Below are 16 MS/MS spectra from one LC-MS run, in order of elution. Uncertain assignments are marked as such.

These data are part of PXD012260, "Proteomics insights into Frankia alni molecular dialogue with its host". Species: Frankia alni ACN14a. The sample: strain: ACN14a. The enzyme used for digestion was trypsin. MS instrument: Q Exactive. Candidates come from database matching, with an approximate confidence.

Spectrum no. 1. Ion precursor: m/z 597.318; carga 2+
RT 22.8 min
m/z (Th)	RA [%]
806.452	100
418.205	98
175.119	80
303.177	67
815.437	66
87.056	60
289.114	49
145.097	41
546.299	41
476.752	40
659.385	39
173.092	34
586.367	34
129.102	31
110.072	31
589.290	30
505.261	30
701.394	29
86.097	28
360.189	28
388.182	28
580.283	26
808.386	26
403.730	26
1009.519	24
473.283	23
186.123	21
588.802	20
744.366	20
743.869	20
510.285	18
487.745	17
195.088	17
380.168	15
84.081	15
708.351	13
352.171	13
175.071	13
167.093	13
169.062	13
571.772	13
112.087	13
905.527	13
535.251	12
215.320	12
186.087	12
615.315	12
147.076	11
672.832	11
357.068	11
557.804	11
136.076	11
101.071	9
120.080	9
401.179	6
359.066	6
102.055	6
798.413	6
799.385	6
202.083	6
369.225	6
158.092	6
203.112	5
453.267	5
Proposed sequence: SSNVFLKN[+0.9840]GAR
Confidence: very high, 99%
Modifications: deamidation on N8
Chemical formula: C51H84N16O17
Protein's organism: Frankia alni
Precursor neutral mass: 1192.621 Da
Explained peaks: imm K-NH3 (84.081); imm L/I (86.097); imm N (87.056); imm R-NH3 (112.087); imm F (120.080); a2 (147.076); y1-NH3 (158.092); b2 (175.071); y1 (175.119); int. SN (202.083); b3 (289.114); y3 (303.177); a4 (360.189); b4 (388.182); y4-NH3 (401.179); y7²⁺ (403.730); y4 (418.205); y8²⁺ (453.267); y9²⁺ (510.285); b5 (535.251); y5 (546.299); parent-NH3²⁺ (588.802); y6 (659.385); y7 (806.452); y8 (905.527)

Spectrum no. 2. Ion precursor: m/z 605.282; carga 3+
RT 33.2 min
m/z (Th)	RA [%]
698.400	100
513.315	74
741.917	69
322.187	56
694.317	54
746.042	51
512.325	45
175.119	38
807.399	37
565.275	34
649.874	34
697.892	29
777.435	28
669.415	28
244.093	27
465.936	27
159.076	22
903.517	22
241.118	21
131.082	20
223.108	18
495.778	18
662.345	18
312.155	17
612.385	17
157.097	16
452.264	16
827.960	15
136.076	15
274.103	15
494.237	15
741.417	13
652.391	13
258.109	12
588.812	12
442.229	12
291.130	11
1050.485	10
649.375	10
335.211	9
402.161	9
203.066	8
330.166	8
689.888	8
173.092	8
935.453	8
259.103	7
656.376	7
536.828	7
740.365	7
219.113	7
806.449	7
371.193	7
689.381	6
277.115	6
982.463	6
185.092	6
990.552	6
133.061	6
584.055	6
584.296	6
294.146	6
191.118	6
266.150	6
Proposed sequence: SN[+0.9840]GC[+57.0215]AFADSPGHVPIQR
Confidence: high, 90%
Modifications: deamidation on N2 and carbamidomethylation on C4
Chemical formula: C76H116N24O26S
Protein's organism: Frankia alni
Precursor neutral mass: 1812.824 Da
Explained peaks: y1 (175.119); b2 (203.066); y8²⁺ (452.264); y9²⁺ (495.778); y4 (513.315); y11²⁺ (588.812); y5 (612.385); y12²⁺ (662.345); y8 (903.517); y9 (990.552)

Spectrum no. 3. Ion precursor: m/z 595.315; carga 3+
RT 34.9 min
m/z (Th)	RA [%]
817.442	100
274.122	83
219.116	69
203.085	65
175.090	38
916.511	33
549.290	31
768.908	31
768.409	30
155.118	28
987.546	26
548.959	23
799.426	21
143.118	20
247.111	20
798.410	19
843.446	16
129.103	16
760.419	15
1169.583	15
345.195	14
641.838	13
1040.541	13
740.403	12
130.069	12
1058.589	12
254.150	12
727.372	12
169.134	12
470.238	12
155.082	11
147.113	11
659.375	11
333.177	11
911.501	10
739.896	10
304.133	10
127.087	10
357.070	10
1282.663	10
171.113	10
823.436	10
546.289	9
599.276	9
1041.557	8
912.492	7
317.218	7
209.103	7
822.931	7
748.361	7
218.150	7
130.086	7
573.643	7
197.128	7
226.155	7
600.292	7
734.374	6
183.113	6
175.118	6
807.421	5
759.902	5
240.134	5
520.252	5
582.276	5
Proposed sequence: M[+15.9949]VGPVLEEIAKEHGEK with an M+2 precursor
Confidence: high, 90%
Modifications: oxidation on M1
Chemical formula: C77H128N20O26S
Protein's organism: Frankia alni
Precursor neutral mass: 1782.923 Da (M+2 peak)
Explained peaks: y1-H2O (129.103); y2-NH3²⁺ (130.069); y1-NH3 (130.086); y1 (147.113); b2-CH4SO (183.113); a2 (219.116); b3-CH4SO (240.134); b2 (247.111); int. VGP (254.150); b3 (304.133); y3 (333.177); y4 (470.238); y5 (599.276); y11²⁺ (641.838); y6 (727.372); y13²⁺ (739.896); y13²⁺ M+1 (740.403); y14-NH3²⁺ (759.902); y14²⁺ (768.409); y14²⁺ M+1 (768.908); y7 (798.410); b8-CH4SO (807.421); y8 (911.501); y9 (1040.541); y10 (1169.583); y11 (1282.663)

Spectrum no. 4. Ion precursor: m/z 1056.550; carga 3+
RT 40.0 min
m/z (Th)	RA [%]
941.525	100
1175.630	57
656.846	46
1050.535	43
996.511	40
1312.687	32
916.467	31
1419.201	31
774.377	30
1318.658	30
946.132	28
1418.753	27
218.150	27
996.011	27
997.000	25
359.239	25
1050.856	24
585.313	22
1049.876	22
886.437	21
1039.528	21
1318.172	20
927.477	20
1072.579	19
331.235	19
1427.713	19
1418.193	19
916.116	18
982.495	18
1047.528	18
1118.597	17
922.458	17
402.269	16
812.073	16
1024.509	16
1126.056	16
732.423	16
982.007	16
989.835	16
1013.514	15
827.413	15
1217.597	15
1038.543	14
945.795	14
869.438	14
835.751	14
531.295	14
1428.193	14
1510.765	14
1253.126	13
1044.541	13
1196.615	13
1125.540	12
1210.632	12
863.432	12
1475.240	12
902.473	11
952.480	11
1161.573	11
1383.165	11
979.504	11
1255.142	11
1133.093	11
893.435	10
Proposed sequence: KALSMGADKAVHLTDDSLHGSDALATSAALAK with an M+2 precursor
Confidence: high, 90%
Modifications: none
Chemical formula: C134H225N39O47S
Protein's organism: Frankia alni
Precursor neutral mass: 3166.628 Da (M+2 peak)
Explained peaks: y2 (218.150); y3 (331.235); y4 (402.269); b5 (531.295); y14²⁺ (656.846); y8 (732.423); b8 (774.377); b16²⁺ (827.413); y18-NH3²⁺ (863.432); b9 (902.473); y19²⁺ (922.458); b18²⁺ (927.477); b19²⁺ (996.011); b19²⁺ M+1 (996.511); b20²⁺ (1024.509); y21²⁺ (1047.528); parent-H2O³⁺ (1049.876); b11 (1072.579); y12 (1118.597); b22²⁺ (1125.540); y13 (1175.630); y24²⁺ (1196.615); b24²⁺ (1217.597); b25²⁺ (1253.126); y14 (1312.687); y27²⁺ (1318.172); b29²⁺ (1418.193); y30-NH3²⁺ (1475.240); y31-NH3²⁺ (1510.765)

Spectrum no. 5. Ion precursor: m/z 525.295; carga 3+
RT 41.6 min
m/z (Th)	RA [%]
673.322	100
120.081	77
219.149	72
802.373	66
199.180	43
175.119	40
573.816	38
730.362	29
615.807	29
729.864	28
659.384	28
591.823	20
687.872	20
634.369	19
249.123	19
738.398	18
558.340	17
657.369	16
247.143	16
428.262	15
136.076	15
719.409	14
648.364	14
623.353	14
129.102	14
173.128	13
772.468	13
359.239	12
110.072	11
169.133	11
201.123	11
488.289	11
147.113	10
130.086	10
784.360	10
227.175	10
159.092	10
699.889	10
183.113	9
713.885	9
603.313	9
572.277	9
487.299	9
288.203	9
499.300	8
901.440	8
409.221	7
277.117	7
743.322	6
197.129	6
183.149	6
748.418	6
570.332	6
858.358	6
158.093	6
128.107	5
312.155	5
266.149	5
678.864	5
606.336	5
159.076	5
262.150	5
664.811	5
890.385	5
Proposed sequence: LRDLVDRWQLMK with an M+1 precursor
Confidence: low, 55%
Precursor neutral mass: 1572.863 Da (M+1 peak)
Explained peaks: y1-H2O (129.102); y1-NH3 (130.086); y1 (147.113); imm W (159.092); b9²⁺ (591.823); b10²⁺ (648.364); b11²⁺ (713.885)

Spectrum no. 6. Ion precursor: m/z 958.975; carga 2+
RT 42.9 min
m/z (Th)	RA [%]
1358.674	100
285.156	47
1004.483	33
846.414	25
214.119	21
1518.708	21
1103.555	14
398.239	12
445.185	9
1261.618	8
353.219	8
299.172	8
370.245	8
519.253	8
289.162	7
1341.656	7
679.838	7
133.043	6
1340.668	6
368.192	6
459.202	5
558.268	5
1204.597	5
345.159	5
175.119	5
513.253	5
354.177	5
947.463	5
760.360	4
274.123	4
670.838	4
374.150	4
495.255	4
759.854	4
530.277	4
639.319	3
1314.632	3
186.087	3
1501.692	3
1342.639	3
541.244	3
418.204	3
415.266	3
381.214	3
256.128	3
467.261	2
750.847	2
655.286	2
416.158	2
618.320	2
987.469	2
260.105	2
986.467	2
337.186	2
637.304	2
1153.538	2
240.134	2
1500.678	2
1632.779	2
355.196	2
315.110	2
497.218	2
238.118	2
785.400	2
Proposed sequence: VNALC[+57.0215]PGTVGTPMVTENR with an M+1 precursor
Confidence: very high, 99%
Modifications: carbamidomethylation on C5
Chemical formula: C79H134N24O27S2
Protein's organism: Frankia alni
Precursor neutral mass: 1915.935 Da (M+1 peak)
Explained peaks: imm C(cam) (133.043); y1 (175.119); int. NA (186.087); b2 (214.119); int. PGT-H2O (238.118); int. PGT (256.128); int. LC[+57.0215] (274.123); b3 (285.156); y2 (289.162); int. NAL (299.172); int. C[+57.0215]PG (315.110); int. ALC[+57.0215] (345.159); int. PGTV (355.196); a4 (370.245); b4-NH3 (381.214); b4 (398.239); int. C[+57.0215]PGT (416.158); y3 (418.204); int. NALC[+57.0215] (459.202); y4 (519.253); a5 (530.277); b5-NH3 (541.244); b5 (558.268); y5 (618.320); y13-H2O²⁺ (670.838); y13²⁺ (679.838); y14-H2O²⁺ (750.847); y14²⁺ (759.854); y14²⁺ M+1 (760.360); y7 (846.414); y8 (947.463); y9-H2O (986.467); y9-H2O M+1 (987.469); y9 (1004.483); y10 (1103.555); y11 (1204.597); y12 (1261.618); y13-H2O (1340.668); y13-NH3 (1341.656); y13 (1358.674); y14 (1518.708)

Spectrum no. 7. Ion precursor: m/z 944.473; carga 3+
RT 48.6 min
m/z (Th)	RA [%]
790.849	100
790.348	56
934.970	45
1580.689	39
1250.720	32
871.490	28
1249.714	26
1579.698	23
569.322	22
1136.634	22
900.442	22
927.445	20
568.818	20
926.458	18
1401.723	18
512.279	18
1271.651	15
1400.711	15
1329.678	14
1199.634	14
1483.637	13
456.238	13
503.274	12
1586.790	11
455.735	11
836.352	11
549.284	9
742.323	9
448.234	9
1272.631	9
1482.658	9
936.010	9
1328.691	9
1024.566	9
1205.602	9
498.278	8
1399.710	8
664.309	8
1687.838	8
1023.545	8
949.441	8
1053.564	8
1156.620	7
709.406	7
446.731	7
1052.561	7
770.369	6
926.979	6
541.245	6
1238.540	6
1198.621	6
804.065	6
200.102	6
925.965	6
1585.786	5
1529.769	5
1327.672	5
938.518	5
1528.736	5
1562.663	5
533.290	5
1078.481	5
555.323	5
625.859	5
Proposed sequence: VHIGHHQTILIPPFC[+57.0215]EIGDDC[+57.0215]TLR with an M+3 precursor
Confidence: high, 90%
Modifications: carbamidomethylation on C15 and carbamidomethylation on C21
Chemical formula: C124H194N36O36S2
Protein's organism: Frankia alni
Precursor neutral mass: 2830.397 Da (M+3 peak)
Explained peaks: b8-H2O²⁺ (446.731); b8²⁺ (455.735); b8²⁺ M+1 (456.238); b9-H2O²⁺ (503.274); b9²⁺ (512.279); y4 (549.284); b10²⁺ (568.818); b10²⁺ M+1 (569.322); y5 (664.309); y13²⁺ (790.348); y13²⁺ M+1 (790.849); y7 (836.352); y8 (949.441); b9 (1023.545); y9 (1078.481); b10 (1136.634); b11 (1249.714); b11 M+1 (1250.720); b23²⁺ (1327.672); y12 (1482.658); y13-NH3 (1562.663); y13 (1579.698); y13 M+1 (1580.689)

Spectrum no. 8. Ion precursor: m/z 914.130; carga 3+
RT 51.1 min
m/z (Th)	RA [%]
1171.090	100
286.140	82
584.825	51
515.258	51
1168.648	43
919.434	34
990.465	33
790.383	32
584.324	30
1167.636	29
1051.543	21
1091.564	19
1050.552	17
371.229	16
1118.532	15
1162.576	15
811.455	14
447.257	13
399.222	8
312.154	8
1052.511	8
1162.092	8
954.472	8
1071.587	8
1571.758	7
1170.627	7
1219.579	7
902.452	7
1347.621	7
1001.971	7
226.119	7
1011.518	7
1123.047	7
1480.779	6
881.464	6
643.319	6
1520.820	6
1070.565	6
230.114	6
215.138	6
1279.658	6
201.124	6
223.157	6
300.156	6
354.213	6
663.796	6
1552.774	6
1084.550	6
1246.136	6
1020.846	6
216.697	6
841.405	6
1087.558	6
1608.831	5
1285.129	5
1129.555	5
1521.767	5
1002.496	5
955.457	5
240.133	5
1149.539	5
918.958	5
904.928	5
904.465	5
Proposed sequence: VADLPAAVGRAEELGATQAEFQPGGER with an M+1 precursor
Confidence: very high, 99%
Modifications: none
Chemical formula: C117H187N35O41
Protein's organism: Frankia alni
Precursor neutral mass: 2739.368 Da (M+1 peak)
Explained peaks: int. QP (226.119); int. TQ (230.114); int. PAA (240.133); b3 (286.140); int. ADL (300.156); a4 (371.229); b4 (399.222); y5 (515.258); y6 (643.319); y7 (790.383); b19-NH3²⁺ (902.452); y8 (919.434); y9 (990.465); y19²⁺ (1001.971); y10 (1118.532); y23-H2O²⁺ (1162.092); y23-NH3²⁺ (1162.576); y23²⁺ (1171.090); y11 (1219.579); b13 (1279.658); y25²⁺ (1285.129); y13 (1347.621); b16 (1520.820); y15-H2O (1571.758)

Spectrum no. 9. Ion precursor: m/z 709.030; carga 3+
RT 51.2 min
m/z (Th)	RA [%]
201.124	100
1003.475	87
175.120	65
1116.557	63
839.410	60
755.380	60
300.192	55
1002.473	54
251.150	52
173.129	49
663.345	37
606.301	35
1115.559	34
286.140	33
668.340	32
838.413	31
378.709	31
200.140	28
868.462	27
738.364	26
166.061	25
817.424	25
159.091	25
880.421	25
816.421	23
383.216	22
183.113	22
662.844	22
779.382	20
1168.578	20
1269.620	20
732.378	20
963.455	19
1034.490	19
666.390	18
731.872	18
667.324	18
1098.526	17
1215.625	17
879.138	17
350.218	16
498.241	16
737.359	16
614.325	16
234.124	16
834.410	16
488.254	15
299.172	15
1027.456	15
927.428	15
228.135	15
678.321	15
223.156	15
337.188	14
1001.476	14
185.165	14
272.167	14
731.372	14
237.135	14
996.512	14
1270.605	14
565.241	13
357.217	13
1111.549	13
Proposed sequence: QVAMELALTGDQLSAVDAHR
Confidence: very high, 99%
Modifications: none
Chemical formula: C89H149N27O31S
Protein's organism: Frankia alni
Precursor neutral mass: 2124.068 Da
Peptide ends: one end was not made by the enzyme
Explained peaks: y1 (175.120); a2 (200.140); b2 (228.135); int. AVD (286.140); b3 (299.172); y3 (383.216); y4 (498.241); y6 (668.340); y7-H2O (737.359); y7-NH3 (738.364); y7 (755.380); y8 (868.462); y9 (996.512); y10 (1111.549); y11 (1168.578); y12 (1269.620)

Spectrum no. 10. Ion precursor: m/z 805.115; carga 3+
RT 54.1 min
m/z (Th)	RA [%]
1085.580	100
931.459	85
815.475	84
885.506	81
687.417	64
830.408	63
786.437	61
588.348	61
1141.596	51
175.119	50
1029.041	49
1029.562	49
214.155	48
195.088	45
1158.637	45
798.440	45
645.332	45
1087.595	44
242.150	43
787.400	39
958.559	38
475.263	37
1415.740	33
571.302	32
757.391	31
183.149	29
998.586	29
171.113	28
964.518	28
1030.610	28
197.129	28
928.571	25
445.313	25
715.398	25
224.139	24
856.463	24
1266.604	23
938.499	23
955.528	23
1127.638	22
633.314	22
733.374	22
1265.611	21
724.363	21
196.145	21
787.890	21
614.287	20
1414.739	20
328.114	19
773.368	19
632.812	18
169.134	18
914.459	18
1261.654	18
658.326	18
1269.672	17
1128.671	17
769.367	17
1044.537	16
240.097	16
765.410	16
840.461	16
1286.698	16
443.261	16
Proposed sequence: QLIESDRIPDDVTIQVLTQAR with an M+3 precursor
Confidence: high, 90%
Modifications: none
Chemical formula: C103H176N30O36
Protein's organism: Frankia alni
Precursor neutral mass: 2412.323 Da (M+3 peak)
Explained peaks: y1 (175.119); a2 (214.155); b2-H2O (224.139); b2 (242.150); int. PDD (328.114); y4 (475.263); b5 (571.302); y5 (588.348); b11-H2O²⁺ (632.812); b11-H2O²⁺ M+1 (633.314); y6 (687.417); y7 (815.475); b8-NH3 (938.499); b8 (955.528); y10 (1128.671); b11-NH3 (1265.611); b11-NH3 M+1 (1266.604)

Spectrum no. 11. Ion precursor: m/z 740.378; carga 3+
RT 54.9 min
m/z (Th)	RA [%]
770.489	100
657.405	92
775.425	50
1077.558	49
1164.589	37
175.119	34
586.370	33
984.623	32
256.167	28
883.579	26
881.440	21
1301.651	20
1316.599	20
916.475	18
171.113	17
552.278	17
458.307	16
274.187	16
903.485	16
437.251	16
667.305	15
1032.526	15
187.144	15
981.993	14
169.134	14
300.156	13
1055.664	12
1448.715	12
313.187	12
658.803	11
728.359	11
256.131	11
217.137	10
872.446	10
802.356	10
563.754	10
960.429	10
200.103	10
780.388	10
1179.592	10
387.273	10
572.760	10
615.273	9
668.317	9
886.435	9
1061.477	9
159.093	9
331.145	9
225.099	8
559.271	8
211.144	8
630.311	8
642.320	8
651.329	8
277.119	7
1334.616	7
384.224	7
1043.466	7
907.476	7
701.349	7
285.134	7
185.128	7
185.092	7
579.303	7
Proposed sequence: AAIMAQLAFHSPVTIDDVYR with an M+1 precursor
Confidence: high, 90%
Modifications: none
Chemical formula: C100H156N26O29S
Protein's organism: Frankia alni
Precursor neutral mass: 2218.112 Da (M+1 peak)
Explained peaks: y1 (175.119); b3 (256.167); int. AQL (313.187); int. MAQ (331.145); int. AQLA (384.224); y3 (437.251); y4 (552.278); y11-H2O²⁺ (642.320); y11²⁺ (651.329); y5 (667.305); y6 (780.388); y15-NH3²⁺ (872.446); y7 (881.440); y16²⁺ (916.475); y17²⁺ (981.993); y9 (1077.558); y10 (1164.589); y11 (1301.651); y12 (1448.715)

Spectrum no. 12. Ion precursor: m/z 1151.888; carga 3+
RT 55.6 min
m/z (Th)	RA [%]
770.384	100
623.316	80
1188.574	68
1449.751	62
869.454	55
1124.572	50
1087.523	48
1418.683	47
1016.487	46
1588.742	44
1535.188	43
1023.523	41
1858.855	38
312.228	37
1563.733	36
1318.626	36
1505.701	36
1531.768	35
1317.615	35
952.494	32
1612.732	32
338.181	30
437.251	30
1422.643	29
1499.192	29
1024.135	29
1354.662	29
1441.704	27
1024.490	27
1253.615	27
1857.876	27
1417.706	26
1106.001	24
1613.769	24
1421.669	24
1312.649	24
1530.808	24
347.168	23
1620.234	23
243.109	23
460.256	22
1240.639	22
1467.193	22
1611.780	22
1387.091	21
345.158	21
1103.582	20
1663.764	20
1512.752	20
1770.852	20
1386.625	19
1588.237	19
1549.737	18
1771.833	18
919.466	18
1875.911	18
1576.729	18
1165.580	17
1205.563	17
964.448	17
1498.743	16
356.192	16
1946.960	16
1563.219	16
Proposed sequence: IVNGAGGTEIARYDLTEDASTETAM[+15.9949]VFGEVYR with an M+2 precursor
Confidence: very high, 99%
Modifications: oxidation on M25
Chemical formula: C148H231N39O54S
Protein's organism: Frankia alni
Precursor neutral mass: 3452.642 Da (M+2 peak)
Explained peaks: int. NGA (243.109); y2 (338.181); y3 (437.251); y5 (623.316); y6 (770.384); y7 (869.454); y8-CH4SO (952.494); y8 (1016.487); y9-CH4SO (1023.523); y9 (1087.523); y10-CH4SO (1124.572); y10 (1188.574); y11-CH4SO (1253.615); y11 (1317.615); y23-NH3²⁺ (1318.626); y12-CH4SO (1354.662); b14 (1417.706); y13-CH4SO (1441.704); y27-CH4SO²⁺ (1467.193); y27²⁺ (1499.192); y13 (1505.701); b15 (1530.808); y29²⁺ (1563.219); y29²⁺ M+1 (1563.733); y14 (1576.729); y30-CH4SO²⁺ (1588.237); y30-CH4SO²⁺ M+1 (1588.742); y30²⁺ (1620.234); b18 (1875.911); b19 (1946.960)

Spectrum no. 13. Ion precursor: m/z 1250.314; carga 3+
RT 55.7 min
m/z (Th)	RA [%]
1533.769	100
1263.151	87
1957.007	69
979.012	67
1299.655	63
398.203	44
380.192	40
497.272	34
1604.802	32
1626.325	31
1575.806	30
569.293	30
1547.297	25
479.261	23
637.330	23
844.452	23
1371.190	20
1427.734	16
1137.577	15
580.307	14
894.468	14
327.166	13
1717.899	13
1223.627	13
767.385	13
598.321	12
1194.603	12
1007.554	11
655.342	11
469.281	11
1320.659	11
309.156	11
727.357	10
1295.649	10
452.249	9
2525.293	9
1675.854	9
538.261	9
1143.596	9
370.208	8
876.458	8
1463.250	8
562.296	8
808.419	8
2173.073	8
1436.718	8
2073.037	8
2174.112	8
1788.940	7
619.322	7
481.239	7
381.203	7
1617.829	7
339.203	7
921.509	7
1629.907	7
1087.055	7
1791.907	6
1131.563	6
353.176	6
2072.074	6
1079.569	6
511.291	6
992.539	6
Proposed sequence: TGPAAVTGPAALTDPAALTDPAALAPHPATADEEVAAGLR with an M+1 precursor
Confidence: very high, 99%
Modifications: none
Chemical formula: C163H263N45O56
Protein's organism: Frankia alni
Precursor neutral mass: 3747.920 Da (M+1 peak)
Explained peaks: b4-H2O (309.156); b4 (327.166); int. PAAV (339.203); a5 (370.208); b5-H2O (380.192); b5 (398.203); b6-H2O (479.261); b6 (497.272); int. PAALTD (569.293); b7-H2O (580.307); b7 (598.321); b8-H2O (637.330); b8 (655.342); y15²⁺ (767.385); y8 (844.452); b11-H2O (876.458); b11 (894.468); y20²⁺ (979.012); b12 (1007.554); y22²⁺ (1087.055); y11 (1131.563); y23²⁺ (1143.596); b14 (1223.627); y26²⁺ (1263.151); y13 (1299.655); y28²⁺ (1371.190); y29²⁺ (1427.734); y14 (1436.718); y30²⁺ (1463.250); y15 (1533.769); y32²⁺ (1547.297); y33²⁺ (1575.806); y16 (1604.802); y34-NH3²⁺ (1617.829); y34²⁺ (1626.325); y35²⁺ (1675.854); y17 (1717.899); y18 (1788.940); b20 (1791.907); y20 (1957.007); y22 (2173.073); y26 (2525.293)

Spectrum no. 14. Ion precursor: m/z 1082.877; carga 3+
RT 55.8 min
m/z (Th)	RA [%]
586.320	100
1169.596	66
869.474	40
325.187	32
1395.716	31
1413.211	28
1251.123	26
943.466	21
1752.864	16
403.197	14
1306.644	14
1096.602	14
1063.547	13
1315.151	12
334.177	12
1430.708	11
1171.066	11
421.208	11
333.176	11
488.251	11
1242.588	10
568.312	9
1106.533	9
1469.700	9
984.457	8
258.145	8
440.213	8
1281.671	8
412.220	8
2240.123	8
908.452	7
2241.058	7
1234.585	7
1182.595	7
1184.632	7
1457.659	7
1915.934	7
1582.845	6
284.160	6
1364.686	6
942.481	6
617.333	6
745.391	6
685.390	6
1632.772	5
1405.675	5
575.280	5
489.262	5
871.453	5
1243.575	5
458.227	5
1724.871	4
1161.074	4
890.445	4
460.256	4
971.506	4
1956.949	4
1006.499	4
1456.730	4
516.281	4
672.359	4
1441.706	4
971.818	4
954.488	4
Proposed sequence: YGLSPVQYPDFAALRGDPSDNLPSVPGVGEK with an M+1 precursor
Confidence: very high, 99%
Modifications: none
Chemical formula: C146H221N37O47
Protein's organism: Frankia alni
Precursor neutral mass: 3245.609 Da (M+1 peak)
Explained peaks: y2-H2O (258.145); int. SPV (284.160); int. PVQ (325.187); y3 (333.176); b3 (334.177); b4-H2O (403.197); int. SPVQ (412.220); b4 (421.208); int. DNLP (440.213); int. PVQY (488.251); y5 (489.262); y6-H2O (568.312); y6 (586.320); b6 (617.333); y7 (685.390); b7 (745.391); y9 (869.474); b8-H2O (890.445); b8 (908.452); y19²⁺ (954.488); y21²⁺ (1063.547); y11 (1096.602); y23-NH3²⁺ (1161.074); y23²⁺ (1169.596); y24²⁺ (1251.123); y25-NH3²⁺ (1306.644); y25²⁺ (1315.151); y26²⁺ (1364.686); y14 (1395.716); y27²⁺ (1413.211); y28²⁺ (1456.730)

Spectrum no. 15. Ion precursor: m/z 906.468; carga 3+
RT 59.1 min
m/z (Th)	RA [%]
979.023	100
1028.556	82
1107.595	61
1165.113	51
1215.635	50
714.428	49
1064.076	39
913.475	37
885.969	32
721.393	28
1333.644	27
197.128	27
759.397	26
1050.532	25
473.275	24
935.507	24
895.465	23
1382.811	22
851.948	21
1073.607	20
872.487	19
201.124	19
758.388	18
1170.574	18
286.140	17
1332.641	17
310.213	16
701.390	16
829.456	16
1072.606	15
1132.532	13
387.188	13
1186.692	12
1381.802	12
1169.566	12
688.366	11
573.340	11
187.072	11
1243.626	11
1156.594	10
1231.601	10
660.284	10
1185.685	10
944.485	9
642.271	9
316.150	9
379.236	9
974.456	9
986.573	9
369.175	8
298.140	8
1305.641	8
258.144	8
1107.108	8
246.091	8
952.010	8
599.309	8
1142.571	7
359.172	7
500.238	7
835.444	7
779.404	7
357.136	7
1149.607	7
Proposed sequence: ADVTDSAVSVTIDLIRDDDGAIGLGAR with an M+2 precursor
Confidence: very high, 99%
Modifications: none
Chemical formula: C113H191N33O44
Protein's organism: Frankia alni
Precursor neutral mass: 2716.382 Da (M+2 peak)
Explained peaks: b2 (187.072); int. VT (201.124); a3 (258.144); b3 (286.140); int. DVT-H2O (298.140); int. DVT (316.150); b4-H2O (369.175); b4 (387.188); y12-H2O²⁺ (599.309); b7-H2O (642.271); b7 (660.284); y8 (714.428); y14²⁺ (721.393); y9 (829.456); y16²⁺ (835.444); y17²⁺ (885.969); y18²⁺ (935.507); y10 (944.485); y19²⁺ (979.023); y20²⁺ (1028.556); y21²⁺ (1064.076); y22²⁺ (1107.595); y23-NH3²⁺ (1156.594); y23²⁺ (1165.113); y24²⁺ (1215.635)

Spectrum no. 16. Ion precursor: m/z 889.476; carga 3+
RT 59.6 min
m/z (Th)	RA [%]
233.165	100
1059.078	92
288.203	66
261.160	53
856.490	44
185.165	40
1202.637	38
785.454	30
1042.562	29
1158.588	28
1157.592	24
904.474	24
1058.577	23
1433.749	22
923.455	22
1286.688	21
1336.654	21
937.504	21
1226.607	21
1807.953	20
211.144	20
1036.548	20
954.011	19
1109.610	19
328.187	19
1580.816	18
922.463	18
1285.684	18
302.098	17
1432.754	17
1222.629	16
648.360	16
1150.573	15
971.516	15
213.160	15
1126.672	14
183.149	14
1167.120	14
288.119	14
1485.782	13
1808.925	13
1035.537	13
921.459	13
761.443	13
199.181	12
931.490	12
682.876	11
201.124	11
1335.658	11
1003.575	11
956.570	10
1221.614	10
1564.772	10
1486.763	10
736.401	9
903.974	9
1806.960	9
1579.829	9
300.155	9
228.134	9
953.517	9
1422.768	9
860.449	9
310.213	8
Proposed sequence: FLADTPLVGGLFFKDADAPLTADLR with an M+3 precursor
Confidence: very high, 99%
Modifications: none
Chemical formula: C124H191N29O36
Protein's organism: Frankia alni
Precursor neutral mass: 2665.406 Da (M+3 peak)
Explained peaks: int. PL-CO (183.149); int. LV-CO (185.165); int. PL (211.144); int. LV (213.160); int. GGL (228.134); a2 (233.165); b2 (261.160); int. ADT (288.119); y2 (288.203); int. LAD (300.155); int. DAD (302.098); int. PLV (310.213); y7 (785.454); y8 (856.490); y17²⁺ (903.974); b17²⁺ (904.474); b18-NH3²⁺ (931.490); y18²⁺ (953.517); y18²⁺ M+1 (954.011); b10 (971.516); b20-NH3²⁺ (1036.548); y10 (1042.562); y20²⁺ (1058.577); y20²⁺ M+1 (1059.078); y11 (1157.592); y11 M+1 (1158.588); y12 (1285.684); y12 M+1 (1286.688); y13 (1432.754); y13 M+1 (1433.749); y14 (1579.829); y17 (1806.960); b17 (1807.953)